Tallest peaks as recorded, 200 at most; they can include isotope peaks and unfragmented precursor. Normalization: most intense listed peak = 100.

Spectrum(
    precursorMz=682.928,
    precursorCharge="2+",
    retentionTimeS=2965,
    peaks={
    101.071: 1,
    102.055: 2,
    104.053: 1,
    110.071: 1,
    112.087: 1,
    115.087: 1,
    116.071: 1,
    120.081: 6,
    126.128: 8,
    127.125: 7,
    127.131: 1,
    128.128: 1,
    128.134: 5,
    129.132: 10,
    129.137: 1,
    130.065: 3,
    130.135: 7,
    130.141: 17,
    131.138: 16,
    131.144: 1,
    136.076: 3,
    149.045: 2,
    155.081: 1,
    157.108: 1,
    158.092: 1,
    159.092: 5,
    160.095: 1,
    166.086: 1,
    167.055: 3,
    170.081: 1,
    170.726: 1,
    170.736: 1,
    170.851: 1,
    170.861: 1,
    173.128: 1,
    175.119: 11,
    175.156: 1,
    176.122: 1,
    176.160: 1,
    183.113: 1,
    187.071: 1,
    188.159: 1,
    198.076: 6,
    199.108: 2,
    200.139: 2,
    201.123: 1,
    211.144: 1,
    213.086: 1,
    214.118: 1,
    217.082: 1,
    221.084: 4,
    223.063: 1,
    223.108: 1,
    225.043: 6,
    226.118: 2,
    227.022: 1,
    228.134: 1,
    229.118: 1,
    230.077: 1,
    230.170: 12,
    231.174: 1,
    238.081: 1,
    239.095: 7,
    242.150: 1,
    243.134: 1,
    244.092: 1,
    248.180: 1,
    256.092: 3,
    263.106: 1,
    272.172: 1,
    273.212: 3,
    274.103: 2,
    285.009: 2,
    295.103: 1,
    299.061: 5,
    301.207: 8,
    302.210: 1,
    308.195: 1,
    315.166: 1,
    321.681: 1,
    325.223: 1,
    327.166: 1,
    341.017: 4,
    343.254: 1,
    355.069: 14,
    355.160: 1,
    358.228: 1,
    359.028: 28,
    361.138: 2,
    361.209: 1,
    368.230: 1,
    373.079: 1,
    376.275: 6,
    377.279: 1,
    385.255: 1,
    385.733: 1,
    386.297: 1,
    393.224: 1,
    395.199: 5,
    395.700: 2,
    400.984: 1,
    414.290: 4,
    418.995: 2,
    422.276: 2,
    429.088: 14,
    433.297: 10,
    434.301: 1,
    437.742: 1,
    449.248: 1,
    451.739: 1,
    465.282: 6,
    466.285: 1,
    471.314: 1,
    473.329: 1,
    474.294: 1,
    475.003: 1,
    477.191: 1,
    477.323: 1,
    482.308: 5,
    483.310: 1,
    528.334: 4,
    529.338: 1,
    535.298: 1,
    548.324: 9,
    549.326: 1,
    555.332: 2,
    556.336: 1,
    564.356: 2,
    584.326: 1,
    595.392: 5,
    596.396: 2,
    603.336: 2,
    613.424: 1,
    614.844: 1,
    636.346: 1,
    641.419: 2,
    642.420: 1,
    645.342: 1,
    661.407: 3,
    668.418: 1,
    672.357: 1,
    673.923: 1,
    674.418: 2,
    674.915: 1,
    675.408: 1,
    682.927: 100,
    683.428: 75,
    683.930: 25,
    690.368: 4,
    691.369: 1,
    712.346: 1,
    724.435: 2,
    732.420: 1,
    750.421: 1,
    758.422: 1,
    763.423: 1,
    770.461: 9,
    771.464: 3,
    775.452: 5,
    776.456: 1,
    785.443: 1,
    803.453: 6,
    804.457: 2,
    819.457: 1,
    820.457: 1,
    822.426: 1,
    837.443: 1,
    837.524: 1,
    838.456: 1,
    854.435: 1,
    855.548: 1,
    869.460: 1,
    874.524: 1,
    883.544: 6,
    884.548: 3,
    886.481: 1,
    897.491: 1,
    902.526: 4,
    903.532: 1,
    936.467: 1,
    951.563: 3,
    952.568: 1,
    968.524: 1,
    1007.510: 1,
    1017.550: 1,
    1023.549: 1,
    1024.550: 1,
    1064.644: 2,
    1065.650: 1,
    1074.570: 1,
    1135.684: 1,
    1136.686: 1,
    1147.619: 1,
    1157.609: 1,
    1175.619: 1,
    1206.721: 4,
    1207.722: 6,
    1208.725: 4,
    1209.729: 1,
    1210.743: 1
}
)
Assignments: y1 +R (175.119); y3 +PL (385.255); y4 +P (482.308); y5 +L (595.392); y6 +E (724.435); y7 +I (837.524); y8 +N (951.563); y9 +I (1064.644); b1 +[+229.1629]-A (301.207); b2 +I (414.290); b3 +N (528.334); b4 +I (641.419); b5 +E (770.461); b6 +L (883.544); y1-H2O (157.108); y1-NH3 (158.092); y3-NH3 (368.230); y4-NH3 (465.282); a1 (273.212); a2 (386.297); a4 (613.424); a6 (855.548); precursor-H2O++ (673.923); precursor-NH3++ (674.418); precursor++ (682.927); internal LPP (308.195); Imm-E (102.055); Imm-R-NH3 (112.087); whole tag (230.170); reporter (126.128); reporter (127.125); reporter (127.131); reporter (128.128); reporter (128.134); reporter (129.132); reporter (129.137); reporter (130.135); reporter (130.141); reporter (131.138); reporter (131.144); y1 isotope (176.122); whole tag isotope (231.174); b1 isotope (302.210); y4-NH3 isotope (466.285); y4 isotope (483.310); b3 isotope (529.338); y5 isotope (596.396); b4 isotope (642.420); precursor-NH3++ isotope (674.915); precursor++ isotope (683.428); precursor++ 2nd isotope (683.930); b5 isotope (771.464); b6 isotope (884.548); y8 isotope (952.568); y9 isotope (1065.650)
Likeliest peptide: [+229.1629]-AINIELPPLR (very high, 99%)
Modified residues: a TMT 6/10/11-plex tag on the N-terminus
Elemental formula: C60[13C]4H110N15[15N]O16
Matched intensity: 57%
Backbone bonds with an ion: 8 of 9
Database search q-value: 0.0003

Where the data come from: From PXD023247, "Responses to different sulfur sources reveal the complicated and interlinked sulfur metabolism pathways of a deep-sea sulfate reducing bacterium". The origin of the sample is Oceanidesulfovibrio marinus. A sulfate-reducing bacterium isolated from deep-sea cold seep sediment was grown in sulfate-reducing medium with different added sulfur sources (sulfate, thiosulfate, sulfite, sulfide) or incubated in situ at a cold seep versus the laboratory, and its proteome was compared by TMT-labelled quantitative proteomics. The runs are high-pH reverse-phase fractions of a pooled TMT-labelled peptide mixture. The sample: run type: fraction series; strain: CS1; material: cells. The peptides result from digestion with trypsin. Which instrument and fragmentation? Q Exactive Plus and HCD.